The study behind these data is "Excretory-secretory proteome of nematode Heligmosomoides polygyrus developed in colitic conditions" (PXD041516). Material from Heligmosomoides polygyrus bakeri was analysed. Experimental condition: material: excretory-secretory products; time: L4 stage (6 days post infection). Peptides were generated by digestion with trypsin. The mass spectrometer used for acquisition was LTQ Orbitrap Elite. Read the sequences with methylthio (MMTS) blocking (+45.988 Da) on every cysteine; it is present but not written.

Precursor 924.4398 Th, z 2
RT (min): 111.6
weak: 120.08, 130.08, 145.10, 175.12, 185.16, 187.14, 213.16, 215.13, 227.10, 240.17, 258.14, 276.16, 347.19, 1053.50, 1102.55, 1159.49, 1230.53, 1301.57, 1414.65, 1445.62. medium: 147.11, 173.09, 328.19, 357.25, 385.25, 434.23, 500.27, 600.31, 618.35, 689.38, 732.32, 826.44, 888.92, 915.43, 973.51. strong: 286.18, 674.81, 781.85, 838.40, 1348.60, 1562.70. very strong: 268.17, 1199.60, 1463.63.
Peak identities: {"y1+": 147.11, "y2+": 276.16, "y3+": 347.19, "y4+": 434.23, "y6+": 618.35, "y7+": 689.38, "y8+": 826.44, "y9+": 973.51, "y10+": 1102.55, "y11+": 1199.60, "y11++": 600.31, "y12+": 1348.60, "y12++": 674.81, "y13+": 1463.63, "y13++": 732.32, "y14+": 1562.70, "y14++": 781.85, "y15++": 838.40, "y16++": 888.92, "b2+": 173.09, "b3+": 286.18, "b4+": 385.25, "b5+": 500.27, "b10+": 1159.49, "b11+": 1230.53, "b12+": 1301.57, "b13+": 1414.65, "y2-H2O+": 258.14, "y13-H2O+": 1445.62, "b3-H2O+": 268.17, "a2+": 145.10, "a4+": 357.25, "precursor-H2O++": 915.43, "int IV-CO": 185.16, "int IV": 213.16, "int PE": 227.10, "int IVD": 328.19, "F immonium": 120.08}
Top hit: ATIVDCPEFHAALSAEK, 0.99
PTMs: only the fixed ones | Elemental formula: C80H126N20O26S2 | Error: +3.1 ppm | Cleavages seen: 16 of 16 | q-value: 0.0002 | Specificity: one end was not made by the enzyme | Order not shown by the fragments: none